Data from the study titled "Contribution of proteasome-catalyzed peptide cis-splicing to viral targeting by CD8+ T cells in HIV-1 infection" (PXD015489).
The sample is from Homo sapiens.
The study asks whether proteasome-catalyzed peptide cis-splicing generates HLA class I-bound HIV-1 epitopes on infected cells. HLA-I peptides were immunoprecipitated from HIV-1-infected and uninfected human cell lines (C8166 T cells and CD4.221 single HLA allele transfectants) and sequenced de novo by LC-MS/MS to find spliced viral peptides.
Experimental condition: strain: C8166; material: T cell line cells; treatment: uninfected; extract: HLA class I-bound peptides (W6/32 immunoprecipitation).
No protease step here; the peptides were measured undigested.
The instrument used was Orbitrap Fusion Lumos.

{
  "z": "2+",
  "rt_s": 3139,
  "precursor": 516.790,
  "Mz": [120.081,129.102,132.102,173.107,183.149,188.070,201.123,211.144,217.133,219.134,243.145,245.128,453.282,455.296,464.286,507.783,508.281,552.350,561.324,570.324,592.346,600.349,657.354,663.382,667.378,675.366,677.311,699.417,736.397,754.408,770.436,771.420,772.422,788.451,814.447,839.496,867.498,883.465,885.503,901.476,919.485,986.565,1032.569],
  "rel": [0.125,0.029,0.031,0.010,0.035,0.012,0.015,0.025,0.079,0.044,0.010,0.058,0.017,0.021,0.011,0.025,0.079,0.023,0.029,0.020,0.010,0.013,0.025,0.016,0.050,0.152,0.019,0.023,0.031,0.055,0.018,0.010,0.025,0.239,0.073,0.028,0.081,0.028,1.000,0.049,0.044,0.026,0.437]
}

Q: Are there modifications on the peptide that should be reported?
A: None.

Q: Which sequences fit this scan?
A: FPLNKVDSL, confident

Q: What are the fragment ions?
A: y1 at 132.102, y2 at 219.134, y5 at 561.324, y6 at 675.366, y7 at 788.451, y8 at 885.503, b2 at 245.128, b5 at 600.349, b6 at 699.417, b7 at 814.447, b8 at 901.476, y2-H2O at 201.123, y6-H2O at 657.354, y7-H2O at 770.436, y7-NH3 at 771.420, y8-H2O at 867.498, b8-H2O at 883.465, a2 at 217.133, parent-H2O(2+) at 507.783, parent-NH3(2+) at 508.281, parent at 1032.569, int(PL-CO) at 183.149, int(PL) at 211.144, int(NK) at 243.145, int(PLNK) at 453.282, int(LNKV) at 455.296, int(PLNKV) at 552.350, int(PLNKVD) at 667.378, imm F at 120.081